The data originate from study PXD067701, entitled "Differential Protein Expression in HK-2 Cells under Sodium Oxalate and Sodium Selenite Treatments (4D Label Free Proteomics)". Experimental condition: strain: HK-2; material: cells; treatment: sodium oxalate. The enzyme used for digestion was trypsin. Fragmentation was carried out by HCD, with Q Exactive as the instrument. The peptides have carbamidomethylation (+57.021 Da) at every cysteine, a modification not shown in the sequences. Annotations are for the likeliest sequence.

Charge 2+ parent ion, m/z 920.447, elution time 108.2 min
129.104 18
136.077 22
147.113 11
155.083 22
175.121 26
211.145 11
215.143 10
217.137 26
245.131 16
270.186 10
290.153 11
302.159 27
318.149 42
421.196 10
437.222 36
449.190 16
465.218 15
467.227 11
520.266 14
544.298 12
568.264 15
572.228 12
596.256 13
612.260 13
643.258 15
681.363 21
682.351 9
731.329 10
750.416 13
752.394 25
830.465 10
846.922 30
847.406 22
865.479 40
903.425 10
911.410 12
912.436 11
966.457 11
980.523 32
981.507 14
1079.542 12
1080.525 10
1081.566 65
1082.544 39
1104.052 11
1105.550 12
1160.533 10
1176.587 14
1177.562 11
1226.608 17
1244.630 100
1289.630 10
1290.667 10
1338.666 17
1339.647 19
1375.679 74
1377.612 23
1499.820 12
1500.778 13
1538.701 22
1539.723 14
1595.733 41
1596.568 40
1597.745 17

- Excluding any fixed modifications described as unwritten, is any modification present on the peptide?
  The answer is no.

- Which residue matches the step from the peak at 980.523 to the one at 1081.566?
  The distance between the peaks is 101.043, which fits the residue mass of threonine (T), 101.048.

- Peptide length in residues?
  Peptide length = 15 residues.

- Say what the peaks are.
  136.08  Y immonium
155.08  internal-PG
175.12  y1
215.14  internal-TI
217.14  a2
245.13  b2
302.16  b3
318.15  internal-PGY
437.22  a4
449.19  internal-PGYM
465.22  b4
467.23  y3
568.26  a5
596.26  b5
681.36  y5
752.39  y6
846.92  y14(2+)
865.48  y7
980.52  y8
1081.57  y9
1226.61  y10-H2O
1244.63  y10
1375.68  y11
1538.70  y12
1595.73  y13

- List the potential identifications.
  1. FPGYMYTDLATIYER: 99%

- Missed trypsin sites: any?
  Zero missed sites.